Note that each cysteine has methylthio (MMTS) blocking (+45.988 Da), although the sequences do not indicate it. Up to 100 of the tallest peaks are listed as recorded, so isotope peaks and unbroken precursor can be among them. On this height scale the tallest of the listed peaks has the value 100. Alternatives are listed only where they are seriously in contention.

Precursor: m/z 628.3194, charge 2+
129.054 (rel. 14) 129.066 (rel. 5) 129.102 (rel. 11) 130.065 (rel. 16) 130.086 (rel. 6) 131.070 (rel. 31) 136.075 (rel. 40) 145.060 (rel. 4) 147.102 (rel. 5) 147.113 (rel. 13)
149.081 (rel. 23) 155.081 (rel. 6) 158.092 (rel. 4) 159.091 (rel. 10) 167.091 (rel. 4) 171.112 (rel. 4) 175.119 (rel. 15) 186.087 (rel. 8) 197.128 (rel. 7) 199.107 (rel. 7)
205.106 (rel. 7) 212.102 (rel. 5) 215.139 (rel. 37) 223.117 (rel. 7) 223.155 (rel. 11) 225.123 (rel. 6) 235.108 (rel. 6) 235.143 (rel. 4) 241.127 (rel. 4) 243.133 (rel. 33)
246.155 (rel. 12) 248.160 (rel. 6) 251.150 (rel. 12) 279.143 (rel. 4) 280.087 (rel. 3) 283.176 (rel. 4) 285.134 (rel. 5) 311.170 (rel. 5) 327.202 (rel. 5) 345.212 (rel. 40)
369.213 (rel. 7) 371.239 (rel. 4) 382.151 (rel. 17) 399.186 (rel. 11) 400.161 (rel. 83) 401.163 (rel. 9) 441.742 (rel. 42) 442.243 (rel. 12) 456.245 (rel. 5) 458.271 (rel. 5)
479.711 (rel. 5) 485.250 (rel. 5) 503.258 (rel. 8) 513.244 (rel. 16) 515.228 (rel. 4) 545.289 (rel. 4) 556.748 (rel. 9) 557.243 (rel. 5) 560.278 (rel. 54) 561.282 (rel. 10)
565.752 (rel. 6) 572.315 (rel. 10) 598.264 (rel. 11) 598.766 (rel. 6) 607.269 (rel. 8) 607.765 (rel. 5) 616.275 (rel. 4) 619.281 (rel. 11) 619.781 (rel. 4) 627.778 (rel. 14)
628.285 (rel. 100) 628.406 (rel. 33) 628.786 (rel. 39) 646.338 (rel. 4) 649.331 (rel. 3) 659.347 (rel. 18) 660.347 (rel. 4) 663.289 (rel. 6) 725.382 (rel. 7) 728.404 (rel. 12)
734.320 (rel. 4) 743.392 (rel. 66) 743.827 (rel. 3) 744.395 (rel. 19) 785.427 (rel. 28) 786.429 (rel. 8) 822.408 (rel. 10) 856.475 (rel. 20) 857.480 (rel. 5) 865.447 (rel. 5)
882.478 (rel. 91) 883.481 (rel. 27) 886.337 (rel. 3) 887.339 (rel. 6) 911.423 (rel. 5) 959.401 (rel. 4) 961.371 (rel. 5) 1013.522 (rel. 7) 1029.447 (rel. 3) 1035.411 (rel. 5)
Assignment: DFHLPTAEPTK - 0.99
Precursor mass error: -0.2 ppm | Cleavages seen: 7 of 10 | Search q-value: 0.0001 | Neutral mass: 1254.624 Da | Order not shown by the fragments: D1-H3, A7-E8
Annotation:
| m/z | ion |
|---|---|
| 129.102 | y1-H2O |
| 130.086 | y1-NH3 |
| 147.113 | y1 |
| 235.108 | a2 |
| 248.160 | y2 |
| 327.202 | y3-H2O |
| 345.212 | y3 |
| 382.151 | b3-H2O |
| 399.186 | int PTAE |
| 400.161 | b3 |
| 401.163 | b3 13C |
| 456.245 | y4-H2O |
| 485.250 | a4 |
| 513.244 | b4 |
| 545.289 | y5 |
| 646.338 | y6 |
| 725.382 | y7-H2O |
| 743.392 | y7 |
| 744.395 | y7 13C |
| 856.475 | y8 |
| 857.480 | y8 13C |
| 911.423 | b8 |

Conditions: The sample analysed here came from Marchantia polymorpha. For digestion, trypsin was used. Instrument: Orbitrap Exploris 480; fragmentation: HCD.